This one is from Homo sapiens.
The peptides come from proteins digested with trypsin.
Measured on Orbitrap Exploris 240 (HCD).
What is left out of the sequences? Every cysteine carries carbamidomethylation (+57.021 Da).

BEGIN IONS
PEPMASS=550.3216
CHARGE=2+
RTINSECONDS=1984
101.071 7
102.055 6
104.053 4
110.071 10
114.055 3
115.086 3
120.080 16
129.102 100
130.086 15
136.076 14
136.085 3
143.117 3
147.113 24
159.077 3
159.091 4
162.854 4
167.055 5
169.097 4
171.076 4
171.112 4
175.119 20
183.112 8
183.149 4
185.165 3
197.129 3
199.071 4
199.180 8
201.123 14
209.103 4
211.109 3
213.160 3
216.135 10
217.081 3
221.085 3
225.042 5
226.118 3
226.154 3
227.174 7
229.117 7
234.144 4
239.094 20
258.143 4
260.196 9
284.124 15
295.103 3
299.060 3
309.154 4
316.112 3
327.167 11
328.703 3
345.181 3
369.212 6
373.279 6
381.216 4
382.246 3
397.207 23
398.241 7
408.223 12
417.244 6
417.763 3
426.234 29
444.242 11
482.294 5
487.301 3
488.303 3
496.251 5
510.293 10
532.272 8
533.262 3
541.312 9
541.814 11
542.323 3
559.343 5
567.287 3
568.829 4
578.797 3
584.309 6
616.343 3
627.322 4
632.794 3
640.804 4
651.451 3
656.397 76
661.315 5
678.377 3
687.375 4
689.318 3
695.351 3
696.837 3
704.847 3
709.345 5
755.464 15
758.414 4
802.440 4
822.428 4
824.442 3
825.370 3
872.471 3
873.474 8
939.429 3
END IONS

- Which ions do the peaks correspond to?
  147.113	y1+
260.196	y2+
373.279	y3+
488.303	y4+
559.343	y5+
656.397	y6+
328.703	y6++
755.464	y7+
217.081	b2+
444.242	b4+
129.102	y1-H2O+
130.086	y1-NH3+
199.071	b2-H2O+
327.167	b3-H2O+
426.234	b4-H2O+
709.345	b7-H2O+
822.428	b8-H2O+
102.055	a1+
541.312	precursor-H2O++
284.124	int. PAD
397.207	int. PADL
510.293	int. PADLL
541.814	precursor-H2O++ isotope

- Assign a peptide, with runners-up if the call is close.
  ESKVPADLLK
Reliability: 99%

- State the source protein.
  DNA-dependent protein kinase catalytic subunit (PRKDC, P78527), residues 3875 to 3884.

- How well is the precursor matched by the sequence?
  The deviation from the calculated m/z of 550.3215 is +0.2 ppm.

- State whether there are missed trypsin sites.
  After K3; 1 in total.

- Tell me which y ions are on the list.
  y1, y2, y3, y4, y5, y6 and y7.